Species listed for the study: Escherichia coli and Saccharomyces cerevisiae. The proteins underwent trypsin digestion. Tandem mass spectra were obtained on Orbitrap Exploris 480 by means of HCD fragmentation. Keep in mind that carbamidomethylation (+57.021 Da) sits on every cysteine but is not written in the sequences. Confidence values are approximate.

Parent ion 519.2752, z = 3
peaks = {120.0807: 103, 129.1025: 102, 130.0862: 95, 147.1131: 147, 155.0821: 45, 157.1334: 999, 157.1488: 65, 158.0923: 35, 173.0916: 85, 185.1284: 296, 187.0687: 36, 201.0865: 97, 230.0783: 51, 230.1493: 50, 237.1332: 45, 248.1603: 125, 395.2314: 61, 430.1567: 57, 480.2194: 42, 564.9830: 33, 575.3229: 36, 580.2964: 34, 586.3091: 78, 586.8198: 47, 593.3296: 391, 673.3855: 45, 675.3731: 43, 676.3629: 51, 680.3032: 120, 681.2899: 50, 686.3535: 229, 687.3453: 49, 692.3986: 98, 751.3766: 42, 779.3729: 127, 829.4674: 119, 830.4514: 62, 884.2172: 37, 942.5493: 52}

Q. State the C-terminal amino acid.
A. K = lysine.

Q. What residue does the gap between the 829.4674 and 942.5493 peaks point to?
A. Delta = 113.0819; match: leucine or isoleucine (L/I) (residue mass 113.0841).

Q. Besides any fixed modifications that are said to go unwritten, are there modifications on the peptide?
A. No, none to report.

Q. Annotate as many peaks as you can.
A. y1 +K (147.1131), y2 +T (248.1603), y3 +F (395.2314), y5 +PT (593.3296), y6 +V (692.3986), y7 +H (829.4674), y8 +L (942.5493), y10 2+ +ND (586.3091), y12 2+ +AE (686.3535), b2 +AL (185.1284), y1-H2O (129.1025), y1-NH3 (130.0862), y2-H2O (230.1493), y5-H2O (575.3229), y6-NH3 (675.3731), a2 (157.1334), AE-CO internal (173.0916), AE internal (201.0865), ND internal (230.0783), HV internal (237.1332), AEND internal (430.1567), NDLH internal (480.2194), imm(F) (120.0807)

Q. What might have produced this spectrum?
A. ALAENDLHVPTFTK
Probability: 99%
Runners-up: none close

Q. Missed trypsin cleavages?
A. None.

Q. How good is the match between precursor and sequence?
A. The theoretical m/z is 519.2753, which gives an error of -0.3 ppm.

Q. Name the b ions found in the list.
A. b2.

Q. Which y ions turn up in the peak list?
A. y1, y2, y3, y5, y6, y7, y8, y10 and y12.